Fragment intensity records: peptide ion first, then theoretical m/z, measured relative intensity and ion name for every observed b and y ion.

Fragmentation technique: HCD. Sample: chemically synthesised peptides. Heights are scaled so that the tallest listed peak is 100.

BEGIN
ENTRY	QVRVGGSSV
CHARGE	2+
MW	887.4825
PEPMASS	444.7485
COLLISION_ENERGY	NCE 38
| m/e | intensity | Annotation |
| :-: | :-: | :-: |
| 118.086 | 100 | y1+ |
| 205.118 | 70 | y2+ |
| 228.134 | 7 | b2+ |
| 292.150 | 1 | y3+ |
| 299.177 | 2 | b6++ |
| 342.693 | 3 | b7++ |
| 384.235 | 21 | b3+ |
| 386.209 | 17 | b8++ |
| 483.304 | 3 | b4+ |
| 540.325 | 6 | b5+ |
| 597.347 | 23 | b6+ |
| 661.363 | 28 | y7+ |
| 684.379 | 30 | b7+ |
| 760.431 | 8 | y8+ |
| 771.411 | 16 | b8+ |
END

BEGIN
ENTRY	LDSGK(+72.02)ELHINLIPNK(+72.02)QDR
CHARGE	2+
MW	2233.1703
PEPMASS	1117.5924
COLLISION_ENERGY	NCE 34
| m/e | intensity | Annotation |
| :-: | :-: | :-: |
| 175.119 | 18 | y1+ |
| 229.118 | 3 | b2+ |
| 290.146 | 3 | y2+ |
| 316.150 | 1 | b3+ |
| 418.204 | 4 | y3+ |
| 573.288 | 4 | b5+ |
| 618.321 | 3 | y4+ |
| 702.330 | 10 | b6+ |
| 710.389 | 3 | y11++ |
| 732.363 | 3 | y5+ |
| 766.931 | 2 | y12++ |
| 815.415 | 6 | b7+ |
| 829.416 | 100 | y6+ |
| 831.452 | 2 | y13++ |
| 942.500 | 20 | y7+ |
| 952.473 | 32 | b8+ |
| 960.021 | 2 | y15++ |
| 1003.537 | 9 | y16++ |
| 1055.584 | 12 | y8+ |
| 1065.557 | 17 | b9+ |
| 1169.627 | 57 | y9+ |
| 1179.600 | 14 | b10+ |
| 1282.711 | 39 | y10+ |
| 1292.684 | 14 | b11+ |
| 1405.769 | 12 | b12+ |
| 1419.770 | 34 | y11+ |
| 1532.854 | 8 | y12+ |
| 1661.897 | 5 | y13+ |
END

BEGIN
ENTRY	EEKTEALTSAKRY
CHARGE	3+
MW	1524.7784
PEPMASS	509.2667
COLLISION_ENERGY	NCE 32
| m/e | intensity | Annotation |
| :-: | :-: | :-: |
| 182.081 | 13 | y1+ |
| 233.642 | 1 | y3++ |
| 259.092 | 7 | b2+ |
| 269.161 | 9 | y4++ |
| 312.677 | 39 | y5++ |
| 338.182 | 7 | y2+ |
| 344.661 | 3 | b6++ |
| 363.201 | 59 | y6++ |
| 401.203 | 1 | b7++ |
| 419.743 | 14 | y7++ |
| 451.727 | 1 | b8++ |
| 455.261 | 18 | y8++ |
| 466.277 | 27 | y3+ |
| 488.235 | 3 | b4+ |
| 519.783 | 16 | y9++ |
| 537.314 | 39 | y4+ |
| 570.306 | 51 | y10++ |
| 617.278 | 3 | b5+ |
| 624.346 | 100 | y5+ |
| 634.354 | 37 | y11++ |
| 672.859 | 5 | b12++ |
| 688.315 | 15 | b6+ |
| 698.875 | 4 | y12++ |
| 725.394 | 81 | y6+ |
| 801.399 | 6 | b7+ |
| 838.478 | 7 | y7+ |
| 909.515 | 5 | y8+ |
| 1038.558 | 2 | y9+ |
| 1139.605 | 3 | y10+ |
END

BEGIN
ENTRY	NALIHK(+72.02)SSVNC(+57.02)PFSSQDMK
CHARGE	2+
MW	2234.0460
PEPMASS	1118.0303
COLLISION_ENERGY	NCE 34
| m/e | intensity | Annotation |
| :-: | :-: | :-: |
| 147.113 | 18 | y1+ |
| 186.087 | 36 | b2+ |
| 278.153 | 42 | y2+ |
| 299.171 | 100 | b3+ |
| 393.180 | 18 | y3+ |
| 412.255 | 12 | b4+ |
| 521.239 | 9 | y4+ |
| 549.314 | 45 | b5+ |
| 608.271 | 23 | y5+ |
| 695.303 | 30 | y6+ |
| 749.430 | 43 | b6+ |
| 836.462 | 23 | b7+ |
| 923.495 | 6 | b8+ |
| 939.424 | 64 | y8+ |
| 968.948 | 29 | y16++ |
| 1022.563 | 6 | b9+ |
| 1136.606 | 11 | b10+ |
END

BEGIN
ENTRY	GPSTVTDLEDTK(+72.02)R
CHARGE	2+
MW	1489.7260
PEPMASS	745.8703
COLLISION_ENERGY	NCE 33
| m/e | intensity | Annotation |
| :-: | :-: | :-: |
| 155.081 | 16 | b2+ |
| 175.119 | 13 | y1+ |
| 242.114 | 11 | b3+ |
| 343.161 | 6 | b4+ |
| 442.230 | 4 | b5+ |
| 476.283 | 15 | y3+ |
| 525.259 | 3 | y8++ |
| 591.310 | 11 | y4+ |
| 717.360 | 3 | y12++ |
| 720.352 | 16 | y5+ |
| 833.436 | 28 | y6+ |
| 948.463 | 27 | y7+ |
| 1049.511 | 100 | y8+ |
| 1148.579 | 30 | y9+ |
| 1249.627 | 17 | y10+ |
| 1336.659 | 19 | y11+ |
END

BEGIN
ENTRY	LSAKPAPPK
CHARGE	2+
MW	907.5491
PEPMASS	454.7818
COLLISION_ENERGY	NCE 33
| m/e | intensity | Annotation |
| :-: | :-: | :-: |
| 147.113 | 25 | y1+ |
| 201.123 | 94 | b2+ |
| 244.166 | 15 | y2+ |
| 341.218 | 100 | y3+ |
| 400.255 | 25 | b4+ |
| 708.440 | 30 | y7+ |
| 795.472 | 78 | y8+ |
END

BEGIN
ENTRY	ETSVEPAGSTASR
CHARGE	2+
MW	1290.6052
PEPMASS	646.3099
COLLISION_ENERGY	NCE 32
| m/e | intensity | Annotation |
| :-: | :-: | :-: |
| 175.119 | 1 | y1+ |
| 231.098 | 4 | b2+ |
| 262.151 | 1 | y2+ |
| 318.130 | 5 | b3+ |
| 333.188 | 1 | y3+ |
| 373.693 | 14 | y8++ |
| 417.198 | 4 | b4+ |
| 434.236 | 2 | y4+ |
| 521.268 | 2 | y5+ |
| 546.241 | 2 | b5+ |
| 578.289 | 8 | y6+ |
| 649.326 | 5 | y7+ |
| 746.379 | 100 | y8+ |
| 875.422 | 26 | y9+ |
| 974.490 | 5 | y10+ |
| 1061.522 | 7 | y11+ |
END

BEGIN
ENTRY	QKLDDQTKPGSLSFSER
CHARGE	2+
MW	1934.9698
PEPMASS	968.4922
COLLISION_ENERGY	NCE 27
| m/e | intensity | Annotation |
| :-: | :-: | :-: |
| 175.119 | 7 | y1+ |
| 600.299 | 14 | b5+ |
| 726.360 | 7 | y13++ |
| 840.415 | 21 | y15++ |
| 957.500 | 21 | b8+ |
| 979.484 | 100 | y9+ |
| 1107.579 | 14 | y10+ |
| 1208.627 | 14 | y11+ |
| 1336.686 | 21 | y12+ |
| 1451.713 | 14 | y13+ |
| 1566.740 | 7 | y14+ |
END

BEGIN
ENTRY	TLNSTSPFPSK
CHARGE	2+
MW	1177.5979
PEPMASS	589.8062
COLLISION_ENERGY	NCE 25
| m/e | intensity | Annotation |
| :-: | :-: | :-: |
| 147.113 | 2 | y1+ |
| 215.139 | 44 | b2+ |
| 234.145 | 3 | y2+ |
| 329.182 | 8 | b3+ |
| 331.198 | 23 | y3+ |
| 416.214 | 4 | b4+ |
| 478.266 | 2 | y4+ |
| 482.740 | 7 | y9++ |
| 517.262 | 1 | b5+ |
| 539.282 | 3 | y10++ |
| 575.319 | 16 | y5+ |
| 662.351 | 17 | y6+ |
| 763.398 | 18 | y7+ |
| 848.415 | 4 | b8+ |
| 850.430 | 26 | y8+ |
| 964.473 | 100 | y9+ |
END

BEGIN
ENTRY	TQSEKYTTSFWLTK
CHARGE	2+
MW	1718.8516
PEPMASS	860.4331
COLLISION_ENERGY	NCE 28
| m/e | intensity | Annotation |
| :-: | :-: | :-: |
| 147.113 | 26 | y1+ |
| 230.114 | 86 | b2+ |
| 248.160 | 88 | y2+ |
| 317.146 | 17 | b3+ |
| 361.245 | 43 | y3+ |
| 446.188 | 28 | b4+ |
| 547.324 | 27 | y4+ |
| 574.283 | 14 | b5+ |
| 637.843 | 16 | y10++ |
| 680.314 | 13 | b11++ |
| 694.392 | 12 | y5+ |
| 702.364 | 6 | y11++ |
| 736.856 | 8 | b12++ |
| 737.346 | 45 | b6+ |
| 745.880 | 67 | y12++ |
| 781.424 | 18 | y6+ |
| 809.909 | 11 | y13++ |
| 838.394 | 41 | b7+ |
| 882.472 | 29 | y7+ |
| 939.442 | 8 | b8+ |
| 983.520 | 68 | y8+ |
| 1026.474 | 9 | b9+ |
| 1146.583 | 100 | y9+ |
| 1173.542 | 32 | b10+ |
| 1274.678 | 28 | y10+ |
| 1359.622 | 16 | b11+ |
| 1403.721 | 16 | y11+ |
| 1472.706 | 22 | b12+ |
| 1490.753 | 54 | y12+ |
| 1573.753 | 9 | b13+ |
END

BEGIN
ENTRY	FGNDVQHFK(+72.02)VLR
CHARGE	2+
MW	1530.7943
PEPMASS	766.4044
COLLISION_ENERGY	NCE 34
| m/e | intensity | Annotation |
| :-: | :-: | :-: |
| 175.119 | 86 | y1+ |
| 205.097 | 10 | b2+ |
| 288.203 | 16 | y2+ |
| 319.140 | 8 | b3+ |
| 387.271 | 18 | y3+ |
| 434.167 | 34 | b4+ |
| 436.261 | 8 | y6++ |
| 549.825 | 7 | y8++ |
| 587.388 | 34 | y4+ |
| 607.338 | 10 | y9++ |
| 692.870 | 16 | y11++ |
| 734.456 | 39 | y5+ |
| 871.515 | 96 | y6+ |
| 999.573 | 100 | y7+ |
| 1098.642 | 11 | y8+ |
| 1145.537 | 10 | b9+ |
| 1213.669 | 11 | y9+ |
END

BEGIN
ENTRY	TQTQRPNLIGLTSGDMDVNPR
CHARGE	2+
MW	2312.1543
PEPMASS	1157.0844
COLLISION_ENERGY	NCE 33
| m/e | intensity | Annotation |
| :-: | :-: | :-: |
| 175.119 | 11 | y1+ |
| 230.114 | 11 | b2+ |
| 272.172 | 22 | y2+ |
| 386.215 | 8 | y3+ |
| 485.283 | 100 | y4+ |
| 600.310 | 3 | y5+ |
| 615.321 | 15 | b5+ |
| 731.350 | 51 | y6+ |
| 939.501 | 5 | b8+ |
| 1052.585 | 9 | b9+ |
| 1091.479 | 9 | y10+ |
| 1222.690 | 5 | b11+ |
| 1261.584 | 18 | y12+ |
| 1374.668 | 9 | y13+ |
| 1487.752 | 5 | y14+ |
| 1582.818 | 29 | b15+ |
| 1698.848 | 23 | y16+ |
| 1828.886 | 31 | b17+ |
END

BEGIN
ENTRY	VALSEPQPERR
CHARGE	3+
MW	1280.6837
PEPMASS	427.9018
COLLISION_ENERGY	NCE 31
| m/e | intensity | Annotation |
| :-: | :-: | :-: |
| 171.113 | 24 | b2+ |
| 175.119 | 16 | y1+ |
| 279.161 | 3 | y4++ |
| 331.220 | 16 | y2+ |
| 391.717 | 75 | y6++ |
| 456.238 | 10 | y7++ |
| 499.754 | 55 | y8++ |
| 556.296 | 100 | y9++ |
| 557.315 | 17 | y4+ |
| 591.815 | 82 | y10++ |
| 782.427 | 11 | y6+ |
| 998.501 | 1 | y8+ |
END